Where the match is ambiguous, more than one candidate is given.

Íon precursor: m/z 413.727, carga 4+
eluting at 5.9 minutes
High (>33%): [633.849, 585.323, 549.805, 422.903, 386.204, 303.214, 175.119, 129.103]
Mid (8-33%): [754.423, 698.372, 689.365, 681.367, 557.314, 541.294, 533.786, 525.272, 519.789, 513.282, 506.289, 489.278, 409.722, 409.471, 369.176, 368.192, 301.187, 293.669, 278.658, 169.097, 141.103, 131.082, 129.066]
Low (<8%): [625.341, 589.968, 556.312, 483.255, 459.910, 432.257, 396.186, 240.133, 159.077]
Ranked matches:
1. KGAEPASTRPAPGEKR, very strong, 99%
Share of listed intensity explained: 82%
Backbone bonds with an ion: 11 of 15
From protein: Zinc finger and SCAN domain-containing protein 21 (Zscan21, Q07231)
Position in protein: 343-358
Taxon: Mus musculus
Precursor neutral mass: 1650.879 Da
Residues the ladder does not order: K1-A3, T8-R9, P10-A11
Ions assigned:
y1: 175.119
y2: 303.214
y3: 432.257
y4: 489.278
y5 2+: 293.669
y7: 754.423
y9 2+: 506.289
y10 2+: 549.805
y11 2+: 585.323
y12 2+: 633.849
y12 3+: 422.903
y13 2+: 698.372
b4: 386.204
b5: 483.255
b11 2+: 533.786
y10-NH3 2+: 541.294
y12-NH3 2+: 625.341
y13-H2O 2+: 689.365
b2-NH3: 169.097
b3-NH3: 240.133
b4-H2O: 368.192
b4-NH3: 369.176
b11-NH3 2+: 525.272
precursor-NH3 4+: 409.471
int. GA: 129.066
int. AS-CO: 131.082
int. AS: 159.077
int. PASTR: 513.282
precursor-NH3 4+ isotope: 409.722

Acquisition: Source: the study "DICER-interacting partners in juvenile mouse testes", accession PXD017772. The specimen is from Mus musculus. The study asks which proteins interact with the endonuclease DICER in male germ cells, as part of work on DICER's role in processing pericentric major satellite repeat transcripts during spermatogenesis. DICER was immunoprecipitated from juvenile mouse testis lysate in two replicates and compared with a rabbit IgG control immunoprecipitation. Sample conditions: material: testis lysate; time: 17-18 days postpartum; treatment: control immunoprecipitation (rabbit IgG); extract: immunoprecipitate, on-bead trypsin digest. enzyme=trypsin. The peptide ions were fragmented by HCD; the mass spectrometer was Q Exactive HF-X.